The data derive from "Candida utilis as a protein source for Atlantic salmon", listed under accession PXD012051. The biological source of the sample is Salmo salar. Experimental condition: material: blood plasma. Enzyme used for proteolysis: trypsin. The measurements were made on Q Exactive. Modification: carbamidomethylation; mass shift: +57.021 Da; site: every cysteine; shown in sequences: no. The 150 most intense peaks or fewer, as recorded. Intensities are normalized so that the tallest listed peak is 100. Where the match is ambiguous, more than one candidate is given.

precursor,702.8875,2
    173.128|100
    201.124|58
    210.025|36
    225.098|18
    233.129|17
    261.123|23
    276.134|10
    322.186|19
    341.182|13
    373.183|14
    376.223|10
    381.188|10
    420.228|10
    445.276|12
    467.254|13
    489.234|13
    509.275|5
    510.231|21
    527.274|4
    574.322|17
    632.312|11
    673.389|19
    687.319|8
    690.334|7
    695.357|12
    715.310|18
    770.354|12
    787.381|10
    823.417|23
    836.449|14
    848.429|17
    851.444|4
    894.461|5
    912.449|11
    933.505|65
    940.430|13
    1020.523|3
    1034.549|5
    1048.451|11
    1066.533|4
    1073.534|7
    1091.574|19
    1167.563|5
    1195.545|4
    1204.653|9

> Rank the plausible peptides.
SILGTPYVENAIK 0.99

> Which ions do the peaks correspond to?
y4: 445.276
y5: 574.322
y6: 673.389
y7: 836.449
y8: 933.505
y8++: 467.254
y9: 1034.549
y10: 1091.574
y11: 1204.653
b2: 201.124
a2: 173.128
PY-CO internal: 233.129
PY internal: 261.123
PYVE internal: 489.234

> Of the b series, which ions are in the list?
b2.

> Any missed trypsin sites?
No.